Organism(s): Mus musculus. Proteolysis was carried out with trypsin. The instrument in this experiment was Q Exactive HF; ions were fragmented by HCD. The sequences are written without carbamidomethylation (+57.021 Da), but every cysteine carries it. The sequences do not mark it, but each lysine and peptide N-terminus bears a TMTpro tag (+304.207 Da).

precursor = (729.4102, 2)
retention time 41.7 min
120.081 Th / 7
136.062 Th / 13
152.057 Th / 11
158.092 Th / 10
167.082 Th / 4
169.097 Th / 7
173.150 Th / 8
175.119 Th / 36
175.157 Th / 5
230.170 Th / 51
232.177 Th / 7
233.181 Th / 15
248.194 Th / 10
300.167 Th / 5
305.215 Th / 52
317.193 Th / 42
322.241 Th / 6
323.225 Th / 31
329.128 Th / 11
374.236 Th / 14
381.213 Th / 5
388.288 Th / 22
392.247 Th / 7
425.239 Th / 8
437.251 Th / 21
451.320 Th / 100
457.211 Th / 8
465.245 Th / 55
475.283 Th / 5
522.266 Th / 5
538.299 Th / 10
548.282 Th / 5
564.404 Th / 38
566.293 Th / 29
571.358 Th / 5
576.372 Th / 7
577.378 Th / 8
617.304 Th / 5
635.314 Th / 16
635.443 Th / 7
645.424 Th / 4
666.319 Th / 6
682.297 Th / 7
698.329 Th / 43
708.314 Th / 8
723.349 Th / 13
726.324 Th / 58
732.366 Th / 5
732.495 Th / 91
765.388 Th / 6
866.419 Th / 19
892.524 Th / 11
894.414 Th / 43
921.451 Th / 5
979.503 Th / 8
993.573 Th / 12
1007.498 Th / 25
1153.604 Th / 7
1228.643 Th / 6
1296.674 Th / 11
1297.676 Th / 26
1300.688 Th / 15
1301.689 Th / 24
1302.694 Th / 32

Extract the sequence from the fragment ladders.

Since the precursor at m/z 729.4102 has charge 2+, its neutral mass is 1456.806 Da.

y series | from C-terminus | start H2O + H+ (19.018):
y1 451.320: +432.302 = K(+304.21)
y2 564.404: +113.084 = L/I
y3 635.443: +71.039 = A
y4 732.495: +97.052 = P
y5 892.524: +160.029 = C(+57.02)
y6 993.573: +101.049 = T
Final y -> MH+: 464.24 = C(+57.02) with the terminal +304.21

b ions, from the N-terminus, starting at a proton (1.007):
b1 465.245: +464.238 = C(+57.02) with the terminal +304.21
b2 566.293: +101.048 = T
b3 726.324: +160.031 = C(+57.02)
b5 894.414: +168.090 = tentatively A + P, order unknown
b6 1007.498: +113.084 = L/I
From: last b ion; to: whole peptide (MH+ - H2O); difference: 432.30 = K(+304.21)

The matching peptide is CTCPALK; 1456.803 Da is its calculated mass. The steps do not tell L from I, so the letters chosen there are not shown by the ladders.

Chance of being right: 99%
Fragment annotation: {"internal PA": 169.10, "whole tag": 305.22, "internal CPA": 329.13, "a1+": 437.25, "y1+": 451.32, "b1+": 465.25, "a2+": 538.30, "b2-H2O+": 548.28, "y2+": 564.40, "b2+": 566.29, "y3+": 635.44, "a3+": 698.33, "b3-H2O+": 708.31, "b3+": 726.32, "y4+": 732.50, "a5+": 866.42, "y5+": 892.52, "b5+": 894.41, "a6+": 979.50, "y6+": 993.57, "b6+": 1007.50}